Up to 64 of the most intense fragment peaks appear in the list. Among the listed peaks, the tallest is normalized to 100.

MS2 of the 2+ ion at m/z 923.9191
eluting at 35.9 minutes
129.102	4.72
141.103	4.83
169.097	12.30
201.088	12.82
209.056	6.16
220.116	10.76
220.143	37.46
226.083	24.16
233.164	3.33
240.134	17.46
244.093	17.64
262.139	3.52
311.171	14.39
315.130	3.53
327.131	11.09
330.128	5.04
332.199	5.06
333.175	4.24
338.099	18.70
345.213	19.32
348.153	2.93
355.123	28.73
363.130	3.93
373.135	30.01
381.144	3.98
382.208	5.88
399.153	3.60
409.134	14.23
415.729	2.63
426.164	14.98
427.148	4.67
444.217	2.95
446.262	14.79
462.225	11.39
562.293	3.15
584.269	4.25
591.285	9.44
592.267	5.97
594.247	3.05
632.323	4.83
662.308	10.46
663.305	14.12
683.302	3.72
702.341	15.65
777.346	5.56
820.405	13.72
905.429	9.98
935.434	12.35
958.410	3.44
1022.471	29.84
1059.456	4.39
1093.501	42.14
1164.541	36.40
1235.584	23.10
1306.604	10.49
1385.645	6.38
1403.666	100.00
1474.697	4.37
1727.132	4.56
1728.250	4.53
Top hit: ENEAPAAAASDSTGETPTK
Probability correct: 0.99
Modifications: none | Elemental formula: C74H119N21O34 | Calculated mass: 1845.8228 Da | Error: +0.4 ppm | Matched intensity: 70% | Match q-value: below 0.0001 | Protein: LD31448p (Dmel\CG8149, Q9VHC8) | Species: Drosophila melanogaster | Stretches of unproven order: E1-N2, S12-T13, G14-E15, P17-K19
Peak assignments:
| m/z | ion |
|---|---|
| 129.102 | y1-H2O+ |
| 141.103 | internal-AP-CO |
| 169.097 | internal-AP |
| 201.088 | internal-EA |
| 226.083 | b2-H2O+ |
| 240.134 | internal-APA |
| 244.093 | b2+ |
| 311.171 | internal-APAA |
| 315.130 | internal-NEA |
| 345.213 | y3+ |
| 355.123 | b3-H2O+ |
| 373.135 | b3+ |
| 382.208 | internal-PAAAA |
| 426.164 | b4-H2O+ |
| 427.148 | b4-NH3+ |
| 446.262 | y4+ |
| 594.247 | b6-H2O+ |
| 632.323 | y6+ |
| 683.302 | b7+ |
| 702.341 | y15++ |
| 820.405 | y8+ |
| 935.434 | y9+ |
| 1022.471 | y10+ |
| 1093.501 | y11+ |
| 1164.541 | y12+ |
| 1235.584 | y13+ |
| 1306.604 | y14+ |
| 1385.645 | y15-H2O+ |
| 1403.666 | y15+ |
| 1474.697 | y16+ |

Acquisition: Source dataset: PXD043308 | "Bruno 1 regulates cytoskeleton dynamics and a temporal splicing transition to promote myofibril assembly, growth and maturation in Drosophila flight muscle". Sample source (organism): Drosophila melanogaster. Sample conditions: material: flight muscle. Protease: trypsin. Mass spectrometer Q Exactive HF, fragmentation HCD.